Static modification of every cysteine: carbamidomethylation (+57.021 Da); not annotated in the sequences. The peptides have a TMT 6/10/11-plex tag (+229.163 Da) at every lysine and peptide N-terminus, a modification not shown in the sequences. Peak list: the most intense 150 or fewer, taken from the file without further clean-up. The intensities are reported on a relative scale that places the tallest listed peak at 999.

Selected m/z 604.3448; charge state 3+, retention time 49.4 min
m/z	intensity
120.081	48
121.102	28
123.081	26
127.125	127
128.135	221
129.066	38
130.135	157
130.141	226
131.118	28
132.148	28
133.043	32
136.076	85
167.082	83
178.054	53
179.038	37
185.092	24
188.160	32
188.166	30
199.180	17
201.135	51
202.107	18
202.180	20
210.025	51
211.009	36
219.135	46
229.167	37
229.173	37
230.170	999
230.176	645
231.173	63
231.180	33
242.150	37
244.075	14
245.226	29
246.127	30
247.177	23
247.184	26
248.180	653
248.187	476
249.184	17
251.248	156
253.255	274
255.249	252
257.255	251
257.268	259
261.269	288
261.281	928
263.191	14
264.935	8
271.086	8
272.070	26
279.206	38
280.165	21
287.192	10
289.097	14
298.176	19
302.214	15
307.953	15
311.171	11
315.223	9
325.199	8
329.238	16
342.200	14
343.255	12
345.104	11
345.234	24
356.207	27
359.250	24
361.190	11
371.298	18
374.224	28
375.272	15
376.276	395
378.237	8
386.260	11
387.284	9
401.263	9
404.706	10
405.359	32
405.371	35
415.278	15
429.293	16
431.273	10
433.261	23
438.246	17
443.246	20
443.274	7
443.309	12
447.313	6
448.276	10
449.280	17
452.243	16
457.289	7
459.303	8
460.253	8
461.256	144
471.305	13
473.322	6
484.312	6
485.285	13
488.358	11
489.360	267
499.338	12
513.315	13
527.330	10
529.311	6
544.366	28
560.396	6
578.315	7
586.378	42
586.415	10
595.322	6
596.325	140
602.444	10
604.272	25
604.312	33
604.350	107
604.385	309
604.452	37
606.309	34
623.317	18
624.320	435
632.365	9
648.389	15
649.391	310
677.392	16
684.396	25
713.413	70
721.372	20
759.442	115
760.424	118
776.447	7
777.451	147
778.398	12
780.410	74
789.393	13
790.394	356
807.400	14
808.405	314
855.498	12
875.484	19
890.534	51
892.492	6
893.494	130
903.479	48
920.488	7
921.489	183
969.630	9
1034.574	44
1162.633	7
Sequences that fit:
  GSSYPSLLQCLK, very high
Mods: only the fixed ones
Chemical formula: C75[13C]8H137N17[15N]2O23S
Monoisotopic mass: 1810.0065 Da
Precursor mass error: +3.4 ppm
Intensity explained: 45%
Cleavages seen: 11 of 11
Identified fragments: 127.125 reporter ion, 128.135 reporter ion, 130.135 reporter ion, 130.141 reporter ion, 133.043 Imm-C(cam), 136.076 Imm-Y, 230.170 cleaved tag, 231.173 cleaved tag isotope, 280.165 internal PSL-H2O, 287.192 b1, 298.176 internal PSL, 325.199 y3++, 359.250 y1-NH3, 374.224 b2, 376.276 y1, 433.261 a3, 443.246 b3-H2O, 461.256 b3, 489.360 y2, 596.325 a4, 606.309 b4-H2O, 624.320 b4, 632.365 y3-NH3, 649.391 y3, 721.372 b5, 759.442 y4-H2O, 760.424 y4-NH3, 777.451 y4, 780.410 a6, 790.394 b6-H2O, 808.405 b6, 890.534 y5, 893.494 a7, 903.479 b7-H2O, 921.489 b7, 1034.574 b8, 1162.633 b9

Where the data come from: The biological material was derived from Spondylus gaederopus. The proteins were cleaved with trypsin. Instrument | Q Exactive HF.